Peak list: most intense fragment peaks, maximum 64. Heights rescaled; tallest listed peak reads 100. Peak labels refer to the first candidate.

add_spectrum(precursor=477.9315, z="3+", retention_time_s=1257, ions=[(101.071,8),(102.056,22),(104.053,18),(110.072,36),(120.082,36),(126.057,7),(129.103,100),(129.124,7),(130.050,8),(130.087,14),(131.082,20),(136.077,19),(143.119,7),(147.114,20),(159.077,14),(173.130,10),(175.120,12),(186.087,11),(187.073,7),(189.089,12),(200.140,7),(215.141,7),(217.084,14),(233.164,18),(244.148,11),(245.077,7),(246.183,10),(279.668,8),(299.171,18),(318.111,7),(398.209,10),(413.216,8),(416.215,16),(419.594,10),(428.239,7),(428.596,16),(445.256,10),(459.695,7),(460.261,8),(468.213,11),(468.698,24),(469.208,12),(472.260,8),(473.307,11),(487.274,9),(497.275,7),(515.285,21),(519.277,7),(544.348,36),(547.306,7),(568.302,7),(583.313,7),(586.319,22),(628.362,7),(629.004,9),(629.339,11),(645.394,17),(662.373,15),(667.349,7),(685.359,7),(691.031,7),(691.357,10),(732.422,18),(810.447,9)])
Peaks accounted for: y1-H2O (129.103) | y5 (544.348) | b6 (586.319) | imm. E (102.056) | b5 (515.285) | a2 (131.082) | y1 (147.114) | int(ANL) (299.171) | y7 (732.422) | y6 (645.394) | b4 (416.215) | y1-NH3 (130.087) | b2 (159.077) | y4 (473.307) | y2 (246.183) | b4-H2O (398.209) | precursor-NH3 3+ (472.260) | b5-H2O (497.275) | y6-NH3 (628.362)
Best match: SAKEVANSTANLVK
Estimated confidence: 99%
Molecular formula: C60H106N18O22
Theoretical neutral mass: 1430.7729 Da
Matched intensity: 44%
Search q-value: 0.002
Order not shown by the fragments: S1-A2, K3-E4, N11-L12

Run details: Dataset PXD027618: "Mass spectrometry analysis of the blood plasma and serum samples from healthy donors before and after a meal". Organism: Homo sapiens. Sample details: material: blood serum; clinical group: healthy; extract: endogenous peptides (below 10 kDa ultrafiltrate, C18 desalted). Prep note: protease digestion skipped. The instrument in this experiment was Q Exactive HF.